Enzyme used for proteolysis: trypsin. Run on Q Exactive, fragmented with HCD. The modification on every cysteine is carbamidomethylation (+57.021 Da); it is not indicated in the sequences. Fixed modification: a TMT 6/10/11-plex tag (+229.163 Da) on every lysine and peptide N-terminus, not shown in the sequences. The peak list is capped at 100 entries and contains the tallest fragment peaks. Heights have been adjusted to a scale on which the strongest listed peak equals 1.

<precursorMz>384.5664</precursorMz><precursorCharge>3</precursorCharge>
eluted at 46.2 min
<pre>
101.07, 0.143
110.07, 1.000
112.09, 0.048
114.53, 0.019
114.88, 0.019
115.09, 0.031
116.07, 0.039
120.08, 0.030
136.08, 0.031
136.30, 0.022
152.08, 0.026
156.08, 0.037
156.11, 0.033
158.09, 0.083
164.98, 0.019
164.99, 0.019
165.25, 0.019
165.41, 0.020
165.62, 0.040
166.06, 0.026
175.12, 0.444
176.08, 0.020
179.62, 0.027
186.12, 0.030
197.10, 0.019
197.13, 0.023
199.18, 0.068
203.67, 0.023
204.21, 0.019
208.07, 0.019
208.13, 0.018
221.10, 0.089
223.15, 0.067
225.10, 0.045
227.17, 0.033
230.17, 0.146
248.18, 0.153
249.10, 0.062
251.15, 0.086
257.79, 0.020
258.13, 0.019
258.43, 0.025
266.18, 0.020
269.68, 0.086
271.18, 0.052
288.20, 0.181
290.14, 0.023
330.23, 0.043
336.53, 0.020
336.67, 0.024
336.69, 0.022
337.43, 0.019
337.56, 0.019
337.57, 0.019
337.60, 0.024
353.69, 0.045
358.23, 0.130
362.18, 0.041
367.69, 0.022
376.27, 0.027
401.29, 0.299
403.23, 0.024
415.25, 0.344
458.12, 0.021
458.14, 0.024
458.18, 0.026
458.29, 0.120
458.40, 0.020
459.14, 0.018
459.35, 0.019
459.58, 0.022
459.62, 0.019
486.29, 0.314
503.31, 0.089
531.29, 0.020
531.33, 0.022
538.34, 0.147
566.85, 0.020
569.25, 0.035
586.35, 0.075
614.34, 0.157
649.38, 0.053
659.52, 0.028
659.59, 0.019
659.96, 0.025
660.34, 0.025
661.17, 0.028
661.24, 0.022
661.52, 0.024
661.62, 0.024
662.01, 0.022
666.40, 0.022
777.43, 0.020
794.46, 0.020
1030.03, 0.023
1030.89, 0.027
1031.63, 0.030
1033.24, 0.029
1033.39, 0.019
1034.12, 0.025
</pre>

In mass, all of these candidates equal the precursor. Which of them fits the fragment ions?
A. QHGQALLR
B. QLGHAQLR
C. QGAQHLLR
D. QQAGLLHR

The answer is C. Series b and y, matched ions: 5 for A, 4 for B, 11 for C and 8 for D.

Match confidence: almost certain, 99%
Labelled peaks: [(101.07, "imm(Q)"), (110.07, "imm(H)"), (112.09, "imm(R-NH3)"), (158.09, "y1-NH3"), (175.12, "y1"), (199.18, "internal LL-CO"), (223.15, "internal HL-CO"), (227.17, "internal LL"), (230.17, "cleaved tag"), (251.15, "internal HL"), (269.68, "y4++"), (271.18, "y2-NH3"), (288.20, "y2"), (330.23, "a1"), (358.23, "b1"), (367.69, "b5-NH3++"), (401.29, "y3"), (415.25, "b2"), (458.29, "a3"), (486.29, "b3"), (538.34, "y4"), (586.35, "a4"), (614.34, "b4"), (649.38, "y5-NH3"), (666.40, "y5"), (777.43, "y7-NH3"), (794.46, "y7")]